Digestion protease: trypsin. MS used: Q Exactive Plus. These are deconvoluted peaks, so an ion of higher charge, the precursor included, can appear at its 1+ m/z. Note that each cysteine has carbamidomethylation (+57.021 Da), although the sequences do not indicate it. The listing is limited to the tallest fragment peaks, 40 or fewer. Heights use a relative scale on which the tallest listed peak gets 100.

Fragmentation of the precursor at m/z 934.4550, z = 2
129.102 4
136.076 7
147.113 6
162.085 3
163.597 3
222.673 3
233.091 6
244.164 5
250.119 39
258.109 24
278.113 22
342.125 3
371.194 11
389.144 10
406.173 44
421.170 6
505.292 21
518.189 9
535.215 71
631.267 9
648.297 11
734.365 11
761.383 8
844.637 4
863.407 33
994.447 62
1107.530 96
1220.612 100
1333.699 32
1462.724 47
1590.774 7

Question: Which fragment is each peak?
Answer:
129.102,y(1)-H2O
136.076,imm. Y
147.113,y(1)
250.119,a(2)
258.109,int. QE
278.113,b(2)
371.194,int. QEI
389.144,b(3)-NH3
406.173,b(3)
421.170,int. YQE
505.292,y(4)
518.189,b(4)-NH3
535.215,b(4)
631.267,b(5)-NH3
648.297,b(5)
734.365,y(6)
761.383,b(6)
863.407,y(7)
994.447,y(8)
1107.530,y(9)
1220.612,y(10)
1333.699,y(11)
1462.724,y(12)

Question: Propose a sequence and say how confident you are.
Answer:
1. NYQEILLMENDRMAK - 0.99

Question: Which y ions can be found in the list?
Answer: y1, y4, y6, y7, y8, y9, y10, y11 and y12.

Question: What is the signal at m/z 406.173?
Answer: Ion b(3) is the peak at m/z 406.173: the first 3 residues (NYQ), charge 1+.

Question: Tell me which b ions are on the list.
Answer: b2, b3, b4, b5 and b6.

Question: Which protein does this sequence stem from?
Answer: Putative chaperonin Hsp60/Cpn60/TCP-1 (NVIE_014730, A0A060HGG3), residues 256 to 270.